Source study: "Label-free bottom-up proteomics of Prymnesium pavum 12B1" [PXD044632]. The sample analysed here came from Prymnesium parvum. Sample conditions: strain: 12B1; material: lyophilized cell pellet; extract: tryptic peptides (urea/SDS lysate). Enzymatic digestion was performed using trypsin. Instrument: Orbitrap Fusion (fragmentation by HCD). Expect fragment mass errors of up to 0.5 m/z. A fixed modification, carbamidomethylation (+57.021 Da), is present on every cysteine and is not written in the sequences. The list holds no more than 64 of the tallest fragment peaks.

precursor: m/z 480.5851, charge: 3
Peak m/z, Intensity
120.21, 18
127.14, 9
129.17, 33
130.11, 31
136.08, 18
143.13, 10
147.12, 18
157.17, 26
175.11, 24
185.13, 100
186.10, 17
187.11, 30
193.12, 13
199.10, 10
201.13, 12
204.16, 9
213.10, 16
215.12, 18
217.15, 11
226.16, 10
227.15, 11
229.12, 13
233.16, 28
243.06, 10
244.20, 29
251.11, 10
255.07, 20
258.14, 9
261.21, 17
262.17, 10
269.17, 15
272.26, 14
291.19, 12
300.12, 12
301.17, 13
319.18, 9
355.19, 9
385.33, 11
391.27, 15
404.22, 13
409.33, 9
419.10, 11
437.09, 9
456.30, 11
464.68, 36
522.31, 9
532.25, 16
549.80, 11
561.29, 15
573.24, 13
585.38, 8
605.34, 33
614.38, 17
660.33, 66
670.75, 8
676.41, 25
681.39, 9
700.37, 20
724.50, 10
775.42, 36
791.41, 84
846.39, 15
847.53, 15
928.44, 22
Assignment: VIEGLHMSGMLPR - almost certain
Mods: none
Calculated mass: 1438.7425 Da
Intensity explained: 37%
Bond coverage: 10 of 12
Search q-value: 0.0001
Protein match: NAD-dependent epimerase/dehydratase domain-containing protein (AB1Y20_001196, A0AB34K807)
Residues: 841-853
Precursor neutral mass: 1438.733 Da
Order not shown by the fragments: G4-L5, G9-M10
Peaks accounted for: y1 (175.11); a2 (185.13); b2 (213.10); y2 (272.26); y3 (385.33); y8^2 (464.68); y10^2 (549.80); y5 (573.24); y11-H2O^2 (605.34); y11^2 (614.38); y6 (660.33); y12^2 (670.75); y7 (791.41); y8 (928.44)